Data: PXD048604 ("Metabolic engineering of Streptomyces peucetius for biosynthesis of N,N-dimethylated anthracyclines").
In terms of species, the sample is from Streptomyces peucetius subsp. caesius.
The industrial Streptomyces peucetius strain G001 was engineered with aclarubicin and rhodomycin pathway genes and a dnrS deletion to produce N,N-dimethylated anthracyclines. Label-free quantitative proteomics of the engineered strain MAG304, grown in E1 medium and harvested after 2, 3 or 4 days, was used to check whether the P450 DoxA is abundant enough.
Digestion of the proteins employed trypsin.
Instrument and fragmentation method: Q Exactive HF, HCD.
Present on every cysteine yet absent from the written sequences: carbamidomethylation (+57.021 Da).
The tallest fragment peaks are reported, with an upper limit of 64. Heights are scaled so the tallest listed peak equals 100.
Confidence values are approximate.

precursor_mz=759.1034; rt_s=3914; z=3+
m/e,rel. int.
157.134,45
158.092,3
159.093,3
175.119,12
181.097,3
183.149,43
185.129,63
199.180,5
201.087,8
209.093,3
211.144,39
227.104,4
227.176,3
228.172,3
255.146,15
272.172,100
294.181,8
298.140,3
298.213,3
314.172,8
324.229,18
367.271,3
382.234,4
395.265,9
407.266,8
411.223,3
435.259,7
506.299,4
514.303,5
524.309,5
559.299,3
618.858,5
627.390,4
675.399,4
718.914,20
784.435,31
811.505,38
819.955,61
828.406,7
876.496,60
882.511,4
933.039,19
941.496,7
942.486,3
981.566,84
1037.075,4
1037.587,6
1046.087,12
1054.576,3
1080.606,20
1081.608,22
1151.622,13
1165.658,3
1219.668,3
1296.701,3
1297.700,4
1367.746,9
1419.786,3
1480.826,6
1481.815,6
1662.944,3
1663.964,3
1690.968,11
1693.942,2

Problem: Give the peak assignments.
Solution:
175.119,y1 +R
272.172,y2 +P
514.303,y4 +LE
627.390,y5 +L
811.505,y7 +AL
1080.606,y10 +PGD
618.858,y11²⁺ +R
675.399,y12²⁺ +I
718.914,y13²⁺ +S
784.435,y14²⁺ +M
819.955,y15²⁺ +A
876.496,y16²⁺ +L
933.039,y17²⁺ +L
981.566,y18²⁺ +P
1046.087,y19²⁺ +E
1081.608,y20²⁺ +A
185.129,b2 +LA
314.172,b3 +E
411.223,b4 +P
524.309,b5 +L
158.092,y1-NH3
255.146,y2-NH3
1419.786,y13-NH3
1037.075,y19-H2O²⁺
506.299,b5-H2O
157.134,a2
183.149,int. PL-CO
199.180,int. LL-CO
201.087,int. AE
209.093,int. EP-H2O
211.144,int. PL
227.104,int. EP
227.176,int. LL
298.140,int. AEP
298.213,int. LLA
324.229,int. PLL
395.265,int. PLLA

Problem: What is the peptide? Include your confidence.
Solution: LAEPLLAMSIRPGDALLLEPR
Confidence: very strong

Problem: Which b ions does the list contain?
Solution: b2, b3, b4 and b5.

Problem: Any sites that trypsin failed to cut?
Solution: None.

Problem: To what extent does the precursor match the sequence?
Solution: +5.0 ppm, based on a calculated m/z of 759.0996.